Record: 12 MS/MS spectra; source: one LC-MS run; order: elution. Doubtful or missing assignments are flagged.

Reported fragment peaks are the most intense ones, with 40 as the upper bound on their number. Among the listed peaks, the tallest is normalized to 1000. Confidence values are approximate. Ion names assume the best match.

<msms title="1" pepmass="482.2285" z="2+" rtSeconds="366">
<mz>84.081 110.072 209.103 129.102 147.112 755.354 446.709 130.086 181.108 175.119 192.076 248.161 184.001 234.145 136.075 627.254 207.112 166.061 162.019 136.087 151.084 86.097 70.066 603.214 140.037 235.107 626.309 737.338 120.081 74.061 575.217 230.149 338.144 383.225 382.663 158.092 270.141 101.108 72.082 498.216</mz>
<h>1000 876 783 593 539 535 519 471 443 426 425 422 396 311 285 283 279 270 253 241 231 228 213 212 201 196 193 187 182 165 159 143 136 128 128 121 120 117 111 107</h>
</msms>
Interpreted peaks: imm(T) at 74.061, imm(K-NH3) at 84.081, imm(L/I) at 86.097, imm(K) at 101.108, imm(H) at 110.072, y(1)-H2O at 129.102, y(1)-NH3 at 130.086, y(1) at 147.112, a(2) at 181.108, b(2) at 209.103, y(2)-H2O at 230.149, y(2) at 248.161, b(3) at 338.144, y(7) 2+ at 446.709, a(5) at 575.217, b(5) at 603.214, y(5) at 626.309, y(6)-H2O at 737.338, y(6) at 755.354
Likeliest peptide: AHENEITK and a sodium ion in place of a proton (+21.982 Da), position not fixed by the fragments (probable)

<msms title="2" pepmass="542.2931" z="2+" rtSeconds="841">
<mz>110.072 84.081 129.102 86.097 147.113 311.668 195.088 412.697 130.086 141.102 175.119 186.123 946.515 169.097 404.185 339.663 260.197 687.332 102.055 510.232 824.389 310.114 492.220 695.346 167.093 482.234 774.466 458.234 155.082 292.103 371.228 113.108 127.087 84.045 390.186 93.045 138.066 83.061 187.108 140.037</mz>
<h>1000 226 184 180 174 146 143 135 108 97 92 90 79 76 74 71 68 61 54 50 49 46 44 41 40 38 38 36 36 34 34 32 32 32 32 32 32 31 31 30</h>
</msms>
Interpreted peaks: imm(E-H2O) at 84.045, imm(K-NH3) at 84.081, imm(L/I) at 86.097, imm(E) at 102.055, imm(H) at 110.072, y(1)-H2O at 129.102, y(1)-NH3 at 130.086, y(1) at 147.113, a(2) at 167.093, b(2) at 195.088, y(2) at 260.197, b(3)-H2O at 292.103, b(3) at 310.114, b(6)-NH3 2+ at 339.663, y(3)-H2O at 371.228, b(7)-NH3 2+ at 404.185, b(7) 2+ at 412.697, a(5) at 482.234, b(5)-H2O at 492.220, b(5) at 510.232, b(6) at 695.346, y(6) at 774.466, b(7) at 824.389, y(8) at 946.515
Likeliest peptide: HGDSLK[+57.0215]EIK (probable)

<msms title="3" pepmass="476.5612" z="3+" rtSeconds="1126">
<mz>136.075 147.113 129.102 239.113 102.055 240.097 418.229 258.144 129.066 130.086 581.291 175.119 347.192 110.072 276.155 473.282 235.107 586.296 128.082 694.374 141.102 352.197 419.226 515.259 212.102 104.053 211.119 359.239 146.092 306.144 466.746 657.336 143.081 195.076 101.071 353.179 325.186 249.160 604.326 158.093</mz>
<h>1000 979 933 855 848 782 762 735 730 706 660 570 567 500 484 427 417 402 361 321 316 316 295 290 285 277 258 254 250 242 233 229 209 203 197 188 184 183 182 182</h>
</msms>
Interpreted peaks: imm(E) at 102.055, imm(M) at 104.053, imm(H) at 110.072, y(1)-NH3 at 158.093, y(1) at 175.119, y(3) at 359.239, y(4) at 473.282, y(5) at 604.326
Likeliest peptide: KNH[+57.0215]EEEMNALR (outside chance) / KNHEEE[+57.0215]MNALR (outside chance)

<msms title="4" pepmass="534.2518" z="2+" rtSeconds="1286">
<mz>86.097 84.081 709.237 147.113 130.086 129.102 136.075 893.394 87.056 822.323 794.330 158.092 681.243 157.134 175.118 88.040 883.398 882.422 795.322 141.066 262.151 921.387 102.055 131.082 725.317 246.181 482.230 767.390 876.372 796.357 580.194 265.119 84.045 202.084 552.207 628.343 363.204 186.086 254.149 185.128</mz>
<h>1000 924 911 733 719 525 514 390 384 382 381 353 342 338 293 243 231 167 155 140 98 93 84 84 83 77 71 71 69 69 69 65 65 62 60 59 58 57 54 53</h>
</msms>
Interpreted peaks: imm(E-H2O) at 84.045, imm(K-NH3) at 84.081, imm(L/I) at 86.097, a(1) at 87.056, imm(D) at 88.040, imm(E) at 102.055, y(1)-H2O at 129.102, y(1)-NH3 at 130.086, y(1) at 147.113, a(2) at 158.092, b(2) at 186.086, y(2) at 246.181, b(5) at 580.194, a(6) at 681.243, b(6) at 709.237, y(6) at 767.390, a(7) at 794.330, b(7) at 822.323, y(7) at 882.422, a(8) at 893.394, b(8) at 921.387
Likeliest peptide: NADQEELVK + a sodium ion in place of a proton (+21.982 Da) (site open) (probable)

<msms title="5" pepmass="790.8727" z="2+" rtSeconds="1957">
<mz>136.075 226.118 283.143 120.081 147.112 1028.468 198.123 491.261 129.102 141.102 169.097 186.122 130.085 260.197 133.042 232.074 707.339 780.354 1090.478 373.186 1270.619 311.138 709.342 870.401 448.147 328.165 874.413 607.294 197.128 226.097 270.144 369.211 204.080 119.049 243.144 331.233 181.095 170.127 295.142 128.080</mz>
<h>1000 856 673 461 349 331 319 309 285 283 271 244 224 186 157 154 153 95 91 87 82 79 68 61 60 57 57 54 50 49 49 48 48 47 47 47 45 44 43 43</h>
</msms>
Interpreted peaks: imm(F) at 120.081, y(1)-H2O at 129.102, y(1)-NH3 at 130.085, imm(C(cam)) at 133.042, imm(Y) at 136.075, y(1) at 147.112, C[+57.0215]A-CO internal at 204.080, C[+57.0215]A internal at 232.074, GK[+57.0215] internal at 243.144, y(2) at 260.197, a(2) at 283.143, b(2) at 311.138, y(3) at 331.233, TDC[+57.0215]A internal at 448.147, y(4) at 491.261, y(10) 2+ at 607.294, y(6) at 707.339, y(12) 2+ at 709.342, y(7) at 870.401, b(7) at 874.413, y(9) at 1028.468, b(9) at 1090.478, y(11) at 1270.619
Likeliest peptide: YFGK[+57.0215]GTYTDC[+57.0215]AIK (favoured)

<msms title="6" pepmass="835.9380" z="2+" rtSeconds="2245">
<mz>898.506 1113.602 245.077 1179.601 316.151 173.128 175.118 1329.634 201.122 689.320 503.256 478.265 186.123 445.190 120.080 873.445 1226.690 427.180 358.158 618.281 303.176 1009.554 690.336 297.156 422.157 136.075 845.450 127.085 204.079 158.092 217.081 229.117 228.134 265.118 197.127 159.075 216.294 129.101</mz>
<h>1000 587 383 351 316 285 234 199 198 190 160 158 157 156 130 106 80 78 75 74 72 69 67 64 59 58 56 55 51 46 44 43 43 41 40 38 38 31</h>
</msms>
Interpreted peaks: y(1)-NH3 at 158.092, a(2) at 173.128, y(1) at 175.118, b(2) at 201.122, DE-CO internal at 217.081, LD internal at 229.117, DE internal at 245.077, QPA internal at 297.156, b(3) at 316.151, LDE internal at 358.158, b(4)-H2O at 427.180, b(4) at 445.190, y(7) at 898.506, y(9) at 1113.602, y(10) at 1226.690
Likeliest peptide: SLDEISQPAQELK[+57.0215]R (uncertain)

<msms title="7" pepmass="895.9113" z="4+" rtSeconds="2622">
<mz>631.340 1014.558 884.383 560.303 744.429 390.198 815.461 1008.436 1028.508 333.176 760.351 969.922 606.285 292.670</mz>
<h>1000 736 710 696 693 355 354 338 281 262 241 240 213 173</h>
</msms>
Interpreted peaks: y(3) at 333.176, y(4) at 390.198, y(6) at 560.303, y(7) at 631.340, y(8) at 744.429, y(9) at 815.461, b(23)-H2O 2+ at 1008.436, y(12) at 1014.558
Likeliest peptide: GSEGSP[+15.9949]GHP[+15.9949]GQP[+15.9949]GPPGPP[+15.9949]GAPGPC[+57.0215]C[+57.0215]GGVGAAAIAGIGGEK (outside chance) / GSEGSP[+15.9949]GHP[+15.9949]GQP[+15.9949]GPP[+15.9949]GPPGAPGPC[+57.0215]C[+57.0215]GGVGAAAIAGIGGEK (outside chance) / GSEGSP[+15.9949]GHP[+15.9949]GQP[+15.9949]GPPGPPGAP[+15.9949]GPC[+57.0215]C[+57.0215]GGVGAAAIAGIGGEK (outside chance)

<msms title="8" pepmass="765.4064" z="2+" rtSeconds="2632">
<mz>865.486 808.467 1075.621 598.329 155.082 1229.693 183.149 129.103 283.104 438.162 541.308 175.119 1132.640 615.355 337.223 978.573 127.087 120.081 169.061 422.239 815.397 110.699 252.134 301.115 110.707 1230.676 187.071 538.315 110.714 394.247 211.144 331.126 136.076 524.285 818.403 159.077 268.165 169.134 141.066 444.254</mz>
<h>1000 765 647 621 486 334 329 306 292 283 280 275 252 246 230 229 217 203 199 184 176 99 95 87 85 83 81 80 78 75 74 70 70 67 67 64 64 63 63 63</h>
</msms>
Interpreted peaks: PG-CO internal at 127.087, PG internal at 155.082, a(2) at 159.077, b(2)-H2O at 169.061, y(1) at 175.119, PL-CO internal at 183.149, b(2) at 187.071, PL internal at 211.144, PGP internal at 252.134, GPL internal at 268.165, b(3)-H2O at 283.104, b(3) at 301.115, PGPLG internal at 422.239, b(5)-NH3 at 438.162, y(4) at 444.254, y(5)-NH3 at 524.285, y(11) 2+ at 538.315, y(5) at 541.308, y(6) at 598.329, y(13) 2+ at 615.355, y(8) at 808.467, y(9) at 865.486, y(10) at 978.573, y(11) at 1075.621, y(12) at 1132.640, y(13) at 1229.693
Likeliest peptide: EGNPGPLGPIGPP[+15.9949]GVR (favoured)

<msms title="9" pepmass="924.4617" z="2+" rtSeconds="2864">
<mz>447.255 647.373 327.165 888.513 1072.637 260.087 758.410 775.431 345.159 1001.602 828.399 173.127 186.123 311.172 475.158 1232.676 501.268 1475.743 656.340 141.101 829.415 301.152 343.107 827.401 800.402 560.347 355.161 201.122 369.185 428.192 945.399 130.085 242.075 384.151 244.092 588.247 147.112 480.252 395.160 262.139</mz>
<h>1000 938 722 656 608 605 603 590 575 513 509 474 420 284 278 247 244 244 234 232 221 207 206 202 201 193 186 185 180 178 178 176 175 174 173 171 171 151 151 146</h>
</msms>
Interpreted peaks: y(1)-NH3 at 130.085, y(1) at 147.112, SI-CO internal at 173.127, SI internal at 201.122, b(3)-H2O at 242.075, DQ internal at 244.092, b(3) at 260.087, y(2) at 262.139, K[+57.0215]D internal at 301.152, C[+57.0215]AL internal at 345.159, b(4)-H2O at 355.161, y(3) at 447.255, DQC[+57.0215]A internal at 475.158, SIK[+57.0215]D internal at 501.268, y(5) at 647.373, y(6)-NH3 at 758.410, y(6) at 775.431, y(7) at 888.513, y(8) at 1001.602, y(9) at 1072.637, y(10) at 1232.676, y(12) at 1475.743
Likeliest peptide: GDSIDQC[+57.0215]ALIQSIK[+57.0215]DK (favoured)

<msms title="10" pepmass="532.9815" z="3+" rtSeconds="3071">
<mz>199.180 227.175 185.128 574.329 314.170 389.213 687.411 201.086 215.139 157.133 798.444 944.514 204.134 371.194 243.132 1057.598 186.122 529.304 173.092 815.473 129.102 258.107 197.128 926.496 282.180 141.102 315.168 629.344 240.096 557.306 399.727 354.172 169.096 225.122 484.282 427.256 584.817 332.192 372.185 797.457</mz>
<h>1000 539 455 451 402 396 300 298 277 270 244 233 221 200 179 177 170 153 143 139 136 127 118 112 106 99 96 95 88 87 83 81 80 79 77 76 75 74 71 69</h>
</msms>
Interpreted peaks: y(1)-H2O at 129.102, LA-CO internal at 157.133, AE-CO internal at 173.092, LA internal at 185.128, y(2)-H2O at 186.122, a(2) at 199.180, AE internal at 201.086, y(2) at 204.134, EL-CO internal at 215.139, EL-H2O internal at 225.122, b(2) at 227.175, EQ-H2O internal at 240.096, EL internal at 243.132, EQ internal at 258.107, LAE internal at 314.170, y(3)-NH3 at 315.168, y(3) at 332.192, LEQ internal at 371.194, y(4)-NH3 at 372.185, y(4) at 389.213, y(7)-NH3 2+ at 399.727, LLAE internal at 427.256, y(9) 2+ at 529.304, y(5)-NH3 at 557.306, y(5) at 574.329, y(10)-H2O 2+ at 584.817, y(11) 2+ at 629.344, y(6) at 687.411, y(7)-NH3 at 798.444, y(7) at 815.473, y(8)-H2O at 926.496, y(8) at 944.514, y(9) at 1057.598
Likeliest peptide: ILLAELEQLK[+57.0215]GQGK (probable)

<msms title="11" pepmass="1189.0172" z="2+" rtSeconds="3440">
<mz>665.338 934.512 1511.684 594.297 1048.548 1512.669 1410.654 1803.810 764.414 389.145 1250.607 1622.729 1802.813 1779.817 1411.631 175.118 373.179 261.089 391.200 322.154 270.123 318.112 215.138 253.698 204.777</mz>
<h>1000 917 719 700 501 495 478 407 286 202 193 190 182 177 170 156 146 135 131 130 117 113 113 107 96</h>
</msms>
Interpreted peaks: y(1) at 175.118, ME internal at 261.089, GME internal at 318.112, y(3)-NH3 at 373.179, b(4) at 389.145, y(5) at 594.297, y(6) at 665.338, y(7) at 764.414, y(9) at 934.512, y(10) at 1048.548, y(12) at 1250.607, y(13) at 1410.654, y(14) at 1511.684, y(15)-NH3 at 1622.729, y(16) at 1802.813
Likeliest peptide: AGMEWYQTC[+57.0215]SN[+0.9840]NGLVAGFQSR (favoured) / AGMEWYQTC[+57.0215]SNN[+0.9840]GLVAGFQSR (outside chance)

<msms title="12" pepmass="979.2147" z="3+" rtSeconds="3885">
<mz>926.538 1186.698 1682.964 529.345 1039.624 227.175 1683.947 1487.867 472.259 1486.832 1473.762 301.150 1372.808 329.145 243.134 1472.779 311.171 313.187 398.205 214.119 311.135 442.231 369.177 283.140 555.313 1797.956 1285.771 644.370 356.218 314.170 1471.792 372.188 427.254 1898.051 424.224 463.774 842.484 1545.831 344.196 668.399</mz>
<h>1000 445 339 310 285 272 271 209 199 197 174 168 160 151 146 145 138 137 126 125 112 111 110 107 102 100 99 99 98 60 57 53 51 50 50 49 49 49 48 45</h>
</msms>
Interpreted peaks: VN internal at 214.119, b(2) at 227.175, LE internal at 243.134, K[+57.0215]D internal at 301.150, EAQ-H2O internal at 311.135, PVN internal at 311.171, AQI internal at 313.187, LEA internal at 314.170, EAQ internal at 329.145, b(3) at 356.218, PK[+57.0215]D internal at 398.205, b(4) at 427.254, LEAQ internal at 442.231, y(8) 2+ at 463.774, y(5) at 529.345, b(5) at 555.313, y(6) at 644.370, b(6) at 668.399, y(8) at 926.538, y(9) at 1039.624, y(10) at 1186.698, y(11) at 1285.771, y(12) at 1372.808, y(13) at 1486.832, b(16)-H2O at 1545.831, y(15) at 1682.964, y(16) at 1797.956
Likeliest peptide: LLEAQIASGGVVDPVNSVFLPK[+57.0215]DVALAR (favoured)

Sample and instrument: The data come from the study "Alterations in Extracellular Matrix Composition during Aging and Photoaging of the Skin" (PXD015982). Source species: Homo sapiens. Recorded for this sample: material: skin, inner arm (sun-protected). Proteins were proteolysed with trypsin. Spectra were acquired on LTQ Orbitrap Velos.